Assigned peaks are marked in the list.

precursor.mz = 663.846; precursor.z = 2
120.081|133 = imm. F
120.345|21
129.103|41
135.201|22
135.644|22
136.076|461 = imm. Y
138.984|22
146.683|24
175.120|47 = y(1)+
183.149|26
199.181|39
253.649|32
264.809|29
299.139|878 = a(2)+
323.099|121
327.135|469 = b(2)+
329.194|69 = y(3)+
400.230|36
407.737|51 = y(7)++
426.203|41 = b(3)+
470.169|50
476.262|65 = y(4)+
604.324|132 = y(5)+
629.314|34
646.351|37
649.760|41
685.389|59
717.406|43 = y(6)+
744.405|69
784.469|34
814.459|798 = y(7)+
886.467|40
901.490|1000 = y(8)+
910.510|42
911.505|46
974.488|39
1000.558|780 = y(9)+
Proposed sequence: YYVSPLQFPGR (0.99)
PTMs: none | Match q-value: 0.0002 | Protein: Hexosyltransferase (LOC113499563, A0A7E5W5C4) | Location: 196-206 | Order not fixed by the main ion series: P9-G10

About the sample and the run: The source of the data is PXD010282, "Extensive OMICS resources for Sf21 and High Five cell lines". The study's record names Spodoptera frugiperda and Trichoplusia ni. Experimental condition: strain: High Five; material: cells; extract: tryptic peptides, high pH reversed-phase prefractionated; method: MaxQuant Andromeda peak list, HCD FTMS. Enzymatic digestion was performed using trypsin. The peak lists were processed by MaxQuant, which moves fragments of known charge to their 1+ m/z.